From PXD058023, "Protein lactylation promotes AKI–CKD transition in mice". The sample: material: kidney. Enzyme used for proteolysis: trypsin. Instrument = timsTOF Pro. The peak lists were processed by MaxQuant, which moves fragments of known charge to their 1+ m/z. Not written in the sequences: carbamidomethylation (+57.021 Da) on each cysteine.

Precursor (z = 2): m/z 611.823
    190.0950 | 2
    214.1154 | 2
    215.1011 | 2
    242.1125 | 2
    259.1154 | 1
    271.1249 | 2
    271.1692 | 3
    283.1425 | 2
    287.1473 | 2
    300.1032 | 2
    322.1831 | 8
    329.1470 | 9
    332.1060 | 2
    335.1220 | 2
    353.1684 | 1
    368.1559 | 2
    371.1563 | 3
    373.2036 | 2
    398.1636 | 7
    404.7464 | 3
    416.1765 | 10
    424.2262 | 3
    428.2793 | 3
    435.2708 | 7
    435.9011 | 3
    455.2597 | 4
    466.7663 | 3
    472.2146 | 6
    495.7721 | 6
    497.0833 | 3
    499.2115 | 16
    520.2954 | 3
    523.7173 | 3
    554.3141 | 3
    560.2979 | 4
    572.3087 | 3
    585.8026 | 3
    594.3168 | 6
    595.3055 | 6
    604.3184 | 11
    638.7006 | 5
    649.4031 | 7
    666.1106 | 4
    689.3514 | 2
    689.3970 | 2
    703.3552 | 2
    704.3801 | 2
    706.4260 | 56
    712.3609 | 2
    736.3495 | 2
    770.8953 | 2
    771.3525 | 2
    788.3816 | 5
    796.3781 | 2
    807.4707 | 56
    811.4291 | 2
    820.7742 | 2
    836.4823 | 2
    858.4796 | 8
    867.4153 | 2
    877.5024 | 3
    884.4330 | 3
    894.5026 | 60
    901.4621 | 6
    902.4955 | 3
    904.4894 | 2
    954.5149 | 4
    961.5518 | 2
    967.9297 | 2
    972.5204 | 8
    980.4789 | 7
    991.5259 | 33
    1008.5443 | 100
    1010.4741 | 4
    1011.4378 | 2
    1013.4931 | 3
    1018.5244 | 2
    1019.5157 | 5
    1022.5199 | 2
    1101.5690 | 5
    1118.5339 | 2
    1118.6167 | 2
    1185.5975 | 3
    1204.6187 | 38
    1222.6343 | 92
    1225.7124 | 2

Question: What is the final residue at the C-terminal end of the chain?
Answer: It is arginine (R).

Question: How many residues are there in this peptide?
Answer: 10 residues in total.

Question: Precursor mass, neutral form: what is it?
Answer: Applying (m/z − 1.00728) × 2 yields 1221.631 Da.

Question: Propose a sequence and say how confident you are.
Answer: DVNSTGK[hydroxyisobutyryl]LFR (0.90)

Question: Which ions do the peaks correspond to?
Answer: 322.1831 = y(2), 435.2708 = y(3), 649.4031 = y(4), 706.4260 = y(5), 807.4707 = y(6), 894.5026 = y(7), 1008.5443 = y(8), 554.3141 = y(9)^2+, 215.1011 = b(2), 329.1470 = b(3), 416.1765 = b(4), 788.3816 = b(7), 901.4621 = b(8), 689.3970 = y(5)-17, 991.5259 = y(8)-17, 495.7721 = y(8)-18^2+, 398.1636 = b(4)-18, 499.2115 = b(5)-18, 771.3525 = b(7)-17, 884.4330 = b(8)-17, 1222.6343 = prec

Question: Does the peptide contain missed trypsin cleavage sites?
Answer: There are none.

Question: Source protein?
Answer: Solute carrier family 22 member 22 (Slc22a22, Q8R0S9), residues 326 to 335.

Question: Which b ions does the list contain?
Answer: b2, b3, b4, b7 and b8.